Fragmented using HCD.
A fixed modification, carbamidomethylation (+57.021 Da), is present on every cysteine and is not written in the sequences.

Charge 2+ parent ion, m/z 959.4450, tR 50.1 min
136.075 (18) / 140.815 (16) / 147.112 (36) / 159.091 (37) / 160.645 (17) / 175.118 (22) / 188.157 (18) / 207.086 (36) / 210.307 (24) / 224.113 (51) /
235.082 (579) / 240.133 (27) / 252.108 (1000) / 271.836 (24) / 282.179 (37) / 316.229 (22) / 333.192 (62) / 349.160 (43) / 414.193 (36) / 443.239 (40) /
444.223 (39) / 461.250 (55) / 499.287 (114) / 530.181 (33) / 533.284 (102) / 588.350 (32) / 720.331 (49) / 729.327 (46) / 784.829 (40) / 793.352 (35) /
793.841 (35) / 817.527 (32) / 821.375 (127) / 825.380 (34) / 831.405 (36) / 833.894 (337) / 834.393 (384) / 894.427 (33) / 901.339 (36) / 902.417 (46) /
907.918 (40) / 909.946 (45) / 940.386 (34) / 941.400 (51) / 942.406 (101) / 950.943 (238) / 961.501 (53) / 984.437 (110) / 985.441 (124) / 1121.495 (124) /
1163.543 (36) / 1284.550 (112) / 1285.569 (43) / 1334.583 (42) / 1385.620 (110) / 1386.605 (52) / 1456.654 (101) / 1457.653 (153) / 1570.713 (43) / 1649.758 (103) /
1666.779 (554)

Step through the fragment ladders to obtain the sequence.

The precursor, m/z 959.4450 with charge state 2+, has neutral mass 1916.875 Da.

The y series goes from the C-terminus, and its starting value is water plus a proton (19.018):
y1 147.112: +128.094 = K
y2 333.192: +186.080 = W
y3 461.250: +128.058 = Q
y? 720.331: +259.081 = a gap, perhaps C(+57.02) + V, or M + Q
y? 821.375: +101.044 = T
y? 984.437: +163.062 = Y
y? 1121.495: +137.058 = H
y? 1284.550: +163.055 = Y
y? 1456.654: +172.104 = a gap, perhaps A + T
y? 1666.779: +210.125 = a gap, perhaps L/I + P
Step from the last y ion to MH+: 251.10 = a gap, perhaps H + N

b series, read from the N-terminus, beginning at a proton (1.007):
b2 252.108: +251.101 = a gap, perhaps H + N
b3 349.160: +97.052 = P
b5 533.284: +184.124 = a gap, perhaps A + L/I
b? 1457.653: +924.369 = a gap that this step does not resolve
The whole peptide (MH+ - H2O) lies 442.22 above the last b ion, matching a gap that this step does not resolve

The complement of y 1456.654 lies 113.08 from b 349.160: L/I
The complement of y 1456.654 lies 71.05 from b 533.284: A
The complement of y 1284.550 lies 101.06 from b 533.284: T

Putting the steps together: [gap 251.101]PLATYHYT[gap 259.081]QWK. This is not a full sequence. I and L are not distinguished.

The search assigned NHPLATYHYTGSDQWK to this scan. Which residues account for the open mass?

The gap of 251.101 is NH, calculated 251.102.
The gap of 259.081 is GSD, calculated 259.080.
Whole peptide: calculated 1916.881 Da, measured 1916.875.

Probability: 99%
Peak assignments: 252.11 = b2 | 235.08 = b2-NH3 | 1666.78 = y14 | 834.39 = y14^2 13C | 833.89 = y14^2 | 950.94 = precursor-NH3^2 | 1457.65 = b13 | 821.38 = y7 | 985.44 = y8 13C | 1121.50 = y9 | 1284.55 = y10 | 984.44 = y8 | 1385.62 = y11 | 1649.76 = y14-NH3 | 533.28 = b5 | 1456.65 = y12 | 333.19 = y2 | 461.25 = y3 | 224.11 = a2 | 720.33 = y6 | 729.33 = b13^2 | 902.42 = y15^2 | 349.16 = b3 | 443.24 = y3-H2O | 784.83 = b14-NH3^2 | 444.22 = y3-NH3 | 159.09 = imm. W | 282.18 = PLA internal | 147.11 = y1 | 793.35 = b14^2 | 825.38 = y14-NH3^2 | 136.08 = imm. Y